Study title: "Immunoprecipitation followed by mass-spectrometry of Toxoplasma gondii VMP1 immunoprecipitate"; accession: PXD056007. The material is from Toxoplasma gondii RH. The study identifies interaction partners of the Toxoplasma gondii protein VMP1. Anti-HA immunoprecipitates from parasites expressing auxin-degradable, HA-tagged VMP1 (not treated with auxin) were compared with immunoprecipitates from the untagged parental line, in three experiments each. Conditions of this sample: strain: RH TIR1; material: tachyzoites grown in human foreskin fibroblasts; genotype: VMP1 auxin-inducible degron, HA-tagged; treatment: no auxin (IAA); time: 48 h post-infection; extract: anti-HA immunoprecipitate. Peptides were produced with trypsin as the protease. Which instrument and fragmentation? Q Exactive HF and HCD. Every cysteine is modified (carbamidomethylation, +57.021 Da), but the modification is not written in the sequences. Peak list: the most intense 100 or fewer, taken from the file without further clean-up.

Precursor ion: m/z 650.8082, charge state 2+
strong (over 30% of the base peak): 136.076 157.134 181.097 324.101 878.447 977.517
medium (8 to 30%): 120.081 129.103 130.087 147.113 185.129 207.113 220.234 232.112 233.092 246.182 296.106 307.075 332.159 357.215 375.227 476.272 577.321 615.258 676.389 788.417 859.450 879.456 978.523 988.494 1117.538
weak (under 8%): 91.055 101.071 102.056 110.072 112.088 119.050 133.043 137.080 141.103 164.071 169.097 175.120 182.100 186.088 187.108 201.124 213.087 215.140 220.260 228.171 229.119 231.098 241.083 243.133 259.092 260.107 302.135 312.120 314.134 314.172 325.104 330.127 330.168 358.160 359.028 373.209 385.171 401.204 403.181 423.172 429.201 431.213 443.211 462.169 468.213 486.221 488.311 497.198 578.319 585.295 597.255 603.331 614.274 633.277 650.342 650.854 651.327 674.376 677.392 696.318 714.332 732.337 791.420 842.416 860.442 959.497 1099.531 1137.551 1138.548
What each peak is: imm. E (102.056) | y1-H2O (129.103) | y1-NH3 (130.087) | imm. C(cam) (133.043) | imm. Y (136.076) | imm. Y iso1 (137.080) | y1 (147.113) | y2-H2O (228.171) | y2 (246.182) | a2 (296.106) | int(VSD) (302.135) | b2 (324.101) | b2 iso1 (325.104) | int(TEV) (330.168) | y3-H2O (357.215) | y3 (375.227) | int(VSDV) (401.204) | int(SDVT) (403.181) | b3 (423.172) | y8-NH3++ (431.213) | int(CVSD) (462.169) | y4 (476.272) | y5 (577.321) | y6 (676.389) | y6 iso1 (677.392) | y7 (791.420) | y8-H2O (860.442) | y8 (878.447) | y8 iso1 (879.456) | y9 (977.517) | y9 iso1 (978.523) | y10 (1137.551) | y10 iso1 (1138.548)
Ranked matches:
#1 YCVSDVTTEVK, probability 99%
Formula: C55H89N13O21S; Mass error: +0.1 ppm; Matched intensity: 47%; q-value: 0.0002; Protein: Eukaryotic porin protein (BN1205_049600, B9Q0Q9); Position in protein: 58-68; Protein's organism: Toxoplasma gondii; Neutral mass: 1299.602 Da